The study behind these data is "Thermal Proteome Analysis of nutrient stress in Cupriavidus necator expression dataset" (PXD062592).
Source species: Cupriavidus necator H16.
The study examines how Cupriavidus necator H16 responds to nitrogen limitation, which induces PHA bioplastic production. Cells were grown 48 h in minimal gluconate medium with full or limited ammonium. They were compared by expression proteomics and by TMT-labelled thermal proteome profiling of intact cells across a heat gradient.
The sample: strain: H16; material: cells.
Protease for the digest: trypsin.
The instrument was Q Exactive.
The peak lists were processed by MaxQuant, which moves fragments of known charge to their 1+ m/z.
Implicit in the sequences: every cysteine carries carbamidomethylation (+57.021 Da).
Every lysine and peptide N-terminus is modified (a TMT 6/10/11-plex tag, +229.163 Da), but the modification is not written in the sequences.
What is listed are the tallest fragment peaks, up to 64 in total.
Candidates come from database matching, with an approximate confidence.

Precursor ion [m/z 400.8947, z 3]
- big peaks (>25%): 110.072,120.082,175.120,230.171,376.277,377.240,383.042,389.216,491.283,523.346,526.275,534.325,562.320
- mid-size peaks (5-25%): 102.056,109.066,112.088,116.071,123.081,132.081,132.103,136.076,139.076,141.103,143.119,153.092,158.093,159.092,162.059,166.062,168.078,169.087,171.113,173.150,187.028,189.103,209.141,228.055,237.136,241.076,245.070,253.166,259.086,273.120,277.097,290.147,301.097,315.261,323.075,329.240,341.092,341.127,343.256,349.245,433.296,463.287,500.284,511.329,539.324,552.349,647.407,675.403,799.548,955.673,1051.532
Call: FNAIHVDR, high, 99%
Modifications: only the fixed ones
Elemental formula: C51[13C]4H86N15[15N]O14
Explained intensity: 60%
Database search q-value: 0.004
Measured neutral mass: 1199.662 Da
Termini: one end was not made by the enzyme
Residues whose order the peaks leave open: none
Marked peaks: 110.072 imm. H, 491.283 b2, 526.275 y4, 230.171 intact tag, 175.120 y1, 562.320 b3, 120.082 imm. F, 389.216 y3, 534.325 a3, 377.240 b1, 209.141 int. HV-CO, 237.136 int. HV, 290.147 y2, 112.088 imm. R-NH3, 675.403 b4, 463.287 a2, 158.093 y1-NH3, 273.120 y2-NH3, 349.245 a1, 647.407 a4